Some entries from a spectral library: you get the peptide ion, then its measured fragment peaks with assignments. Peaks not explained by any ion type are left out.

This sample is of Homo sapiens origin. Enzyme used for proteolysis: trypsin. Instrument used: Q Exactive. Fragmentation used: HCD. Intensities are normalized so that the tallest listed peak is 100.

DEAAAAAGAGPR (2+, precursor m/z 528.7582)
115.087; 13 AA-CO internal / 143.082; 18 AA internal / 175.119; 26 y1 / 214.120; 10 AAA internal / 217.082; 46 a2
245.077; 100 b2 / 285.153; 11 AAAA internal / 316.114; 74 b3 / 369.146; 9 b4-H2O / 387.149; 16 b4
400.229; 10 y4 / 457.252; 37 y5 / 458.184; 9 b5 / 599.325; 80 y7 / 670.363; 96 y8
741.399; 63 y9 / 812.430; 57 y10
Certainty: confident, 99%